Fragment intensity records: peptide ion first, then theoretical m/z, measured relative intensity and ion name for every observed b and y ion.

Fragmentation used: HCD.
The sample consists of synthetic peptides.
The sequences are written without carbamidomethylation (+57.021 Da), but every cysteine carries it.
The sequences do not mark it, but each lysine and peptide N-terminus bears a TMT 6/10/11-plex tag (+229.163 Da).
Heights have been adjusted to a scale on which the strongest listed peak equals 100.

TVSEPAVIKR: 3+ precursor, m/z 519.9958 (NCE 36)
- peak(175.119, 53) [y1]
- peak(323.234, 5) [y3++]
- peak(331.218, 14) [b1]
- peak(372.768, 3) [y4++]
- peak(430.286, 16) [b2]
- peak(456.813, 100) [y6++]
- peak(517.318, 23) [b3]
- peak(521.335, 3) [y7++]
- peak(532.377, 4) [y2]
- peak(564.851, 11) [y8++]
- peak(614.385, 24) [y9++]
- peak(645.461, 7) [y3]
- peak(646.361, 81) [b4]
- peak(692.434, 31) [b9++]
- peak(743.414, 4) [b5]
- peak(744.529, 5) [y4]
- peak(814.451, 36) [b6]
- peak(815.566, 4) [y5]
- peak(912.619, 42) [y6]
- peak(913.519, 12) [b7]
- peak(1026.603, 6) [b8]
- peak(1041.662, 4) [y7]
- peak(1128.694, 16) [y8]

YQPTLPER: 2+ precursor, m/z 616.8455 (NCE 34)
- peak(175.119, 100) [y1]
- peak(393.234, 47) [b1]
- peak(401.214, 28) [y3]
- peak(514.298, 7) [y4]
- peak(521.292, 69) [b2]
- peak(615.346, 5) [y5]
- peak(618.345, 4) [b3]
- peak(712.399, 39) [y6]
- peak(719.393, 35) [b4]
- peak(832.477, 21) [b5]
- peak(840.457, 13) [y7]
- peak(1058.572, 18) [b7]

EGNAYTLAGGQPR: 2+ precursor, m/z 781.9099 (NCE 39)
- peak(175.119, 52) [y1]
- peak(272.172, 45) [y2]
- peak(359.213, 100) [b1]
- peak(416.234, 15) [b2]
- peak(514.273, 21) [y5]
- peak(530.277, 48) [b3]
- peak(585.310, 27) [y6]
- peak(601.314, 58) [b4]
- peak(698.394, 18) [y7]
- peak(764.378, 42) [b5]
- peak(799.442, 21) [y8]
- peak(865.425, 48) [b6]
- peak(962.505, 24) [y9]
- peak(978.509, 30) [b7]
- peak(1049.547, 24) [b8]
- peak(1147.585, 12) [y11]
- peak(1204.607, 55) [y12]
- peak(1291.648, 12) [b11]

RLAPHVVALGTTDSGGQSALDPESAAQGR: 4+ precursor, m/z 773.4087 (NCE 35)
- peak(175.119, 6) [y1]
- peak(232.140, 4) [y2]
- peak(358.564, 1) [b8+++]
- peak(360.199, 4) [y3]
- peak(402.756, 12) [b5++]
- peak(408.204, 15) [y8++]
- peak(415.266, 2) [b10+++]
- peak(431.236, 6) [y4]
- peak(448.949, 1) [b11+++]
- peak(452.290, 15) [b6++]
- peak(501.824, 17) [b7++]
- peak(502.273, 3) [y5]
- peak(520.974, 5) [b13+++]
- peak(537.343, 28) [b8++]
- peak(549.984, 3) [b14+++]
- peak(568.991, 2) [b15+++]
- peak(570.393, 4) [b3]
- peak(587.998, 2) [b16+++]
- peak(589.305, 17) [y6]
- peak(593.885, 19) [b9++]
- peak(622.395, 15) [b10++]
- peak(630.685, 2) [b17+++]
- peak(659.695, 3) [b18+++]
- peak(672.919, 11) [b11++]
- peak(718.348, 8) [y7]
- peak(723.443, 6) [b12++]
- peak(759.411, 2) [b21+++]
- peak(780.957, 33) [b13++]
- peak(804.504, 3) [b5]
- peak(815.401, 100) [y8]
- peak(824.473, 11) [b14++]
- peak(852.983, 13) [b15++]
- peak(881.494, 18) [b16++]
- peak(903.573, 4) [b6]
- peak(930.428, 28) [y9]
- peak(945.523, 10) [b17++]
- peak(989.039, 5) [b18++]
- peak(1002.641, 4) [b7]
- peak(1024.558, 6) [b19++]
- peak(1043.512, 19) [y10]
- peak(1073.678, 2) [b8]
- peak(1114.549, 8) [y11]
- peak(1138.613, 8) [b21++]
- peak(1186.762, 3) [b9]
- peak(1201.581, 9) [y12]

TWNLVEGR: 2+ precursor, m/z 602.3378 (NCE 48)
- peak(175.119, 58) [y1]
- peak(232.140, 96) [y2]
- peak(331.218, 52) [b1]
- peak(361.183, 8) [y3]
- peak(460.251, 9) [y4]
- peak(517.297, 24) [b2]
- peak(573.336, 9) [y5]
- peak(631.340, 100) [b3]
- peak(687.378, 9) [y6]
- peak(744.424, 19) [b4]
- peak(843.493, 4) [b5]
- peak(873.458, 7) [y7]

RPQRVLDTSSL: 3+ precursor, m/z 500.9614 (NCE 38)
- peak(132.102, 67) [y1]
- peak(193.639, 9) [b1++]
- peak(219.134, 60) [y2]
- peak(384.246, 15) [b4++]
- peak(386.271, 13) [b1]
- peak(433.780, 4) [b5++]
- peak(490.322, 11) [b6++]
- peak(547.835, 100) [b7++]
- peak(598.359, 18) [b8++]
- peak(641.875, 25) [b9++]
- peak(685.391, 16) [b10++]
- peak(1115.605, 2) [y10]

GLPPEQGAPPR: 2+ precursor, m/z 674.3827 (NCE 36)
- peak(175.119, 26) [y1]
- peak(272.172, 3) [y2]
- peak(287.192, 26) [b1]
- peak(369.224, 13) [y3]
- peak(400.276, 68) [b2]
- peak(426.222, 5) [y8++]
- peak(440.262, 3) [y4]
- peak(474.749, 23) [y9++]
- peak(497.328, 3) [b3]
- peak(625.342, 17) [y6]
- peak(723.424, 12) [b5]
- peak(754.384, 4) [y7]
- peak(851.437, 16) [y8]
- peak(908.504, 9) [b7]
- peak(948.490, 100) [y9]
- peak(979.541, 29) [b8]
- peak(1061.574, 6) [y10]

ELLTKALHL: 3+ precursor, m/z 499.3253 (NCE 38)
- peak(269.161, 27) [y2]
- peak(359.213, 5) [b1]
- peak(382.245, 1) [y3]
- peak(472.297, 9) [b2]
- peak(522.347, 45) [b5++]
- peak(557.865, 100) [b6++]
- peak(585.381, 5) [b3]
- peak(614.407, 68) [b7++]
- peak(682.937, 1) [b8++]
- peak(686.429, 1) [b4]

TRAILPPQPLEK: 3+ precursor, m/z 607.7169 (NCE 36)
- peak(244.163, 4) [b2++]
- peak(279.682, 4) [b3++]
- peak(336.224, 7) [b4++]
- peak(358.231, 15) [y4++]
- peak(376.276, 21) [y1]
- peak(392.766, 18) [b5++]
- peak(441.292, 71) [b6++]
- peak(470.787, 2) [y6++]
- peak(487.319, 4) [b2]
- peak(489.819, 32) [b7++]
- peak(505.318, 34) [y2]
- peak(519.313, 19) [y7++]
- peak(553.848, 60) [b8++]
- peak(602.374, 14) [b9++]
- peak(618.402, 21) [y3]
- peak(658.916, 2) [b10++]
- peak(671.440, 8) [b4]
- peak(715.455, 100) [y4]
- peak(723.438, 2) [b11++]
- peak(784.524, 29) [b5]
- peak(843.514, 5) [y5]
- peak(940.567, 13) [y6]
- peak(1037.619, 5) [y7]
- peak(1106.688, 19) [b8]